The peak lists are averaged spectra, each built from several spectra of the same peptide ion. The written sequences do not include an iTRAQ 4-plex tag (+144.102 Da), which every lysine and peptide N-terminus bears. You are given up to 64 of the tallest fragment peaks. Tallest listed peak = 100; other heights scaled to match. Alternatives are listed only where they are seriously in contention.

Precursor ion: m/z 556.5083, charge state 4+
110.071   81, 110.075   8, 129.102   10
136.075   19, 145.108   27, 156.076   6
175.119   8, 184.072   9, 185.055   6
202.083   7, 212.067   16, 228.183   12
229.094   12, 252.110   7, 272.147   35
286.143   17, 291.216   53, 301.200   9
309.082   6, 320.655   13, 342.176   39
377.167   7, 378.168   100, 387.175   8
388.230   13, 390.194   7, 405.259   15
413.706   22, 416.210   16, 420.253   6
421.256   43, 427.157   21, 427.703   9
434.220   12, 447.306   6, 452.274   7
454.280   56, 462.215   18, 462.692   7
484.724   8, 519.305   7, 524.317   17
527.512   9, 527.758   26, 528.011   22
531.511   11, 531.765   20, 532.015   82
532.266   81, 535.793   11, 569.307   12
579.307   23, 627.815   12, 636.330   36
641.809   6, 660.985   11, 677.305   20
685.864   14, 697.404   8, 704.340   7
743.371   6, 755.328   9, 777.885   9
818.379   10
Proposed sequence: MGTHS(ph)DVNSNDKDYK (strong)
Elemental formula: C81[13C]9H144N24[15N]3O34PS; Monoisotopic mass: 2222.0040 Da; Cleavages seen: 11 of 14
Identified fragments: 110.071 (imm(H)), 136.075 (imm(Y)), 145.108 (whole tag), 184.072 (int(NS-H2O)), 202.083 (int(NS)), 286.143 (b4 2+), 291.216 (y1), 320.655 (b5-H3PO4 2+), 378.168 (b6-H3PO4 2+), 388.230 (int(DK)), 416.210 (b3-H2O), 421.256 (y4 2+), 427.157 (b6 2+), 427.703 (b7-H3PO4 2+), 434.220 (b3), 454.280 (y2), 484.724 (b8-H3PO4 2+), 532.015 (prec-H3PO4 4+), 532.266 (prec-H3PO4 4+ M+1), 535.793 (y6 2+), 569.307 (y3), 579.307 (y7 2+), 627.815 (y8-NH3 2+), 636.330 (y8 2+), 685.864 (y9 2+), 743.371 (y10 2+), 755.328 (b6-H3PO4), 777.885 (y11-H3PO4 2+)

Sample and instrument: Organism of origin: Plasmodium falciparum. Precursor fragmentation: HCD.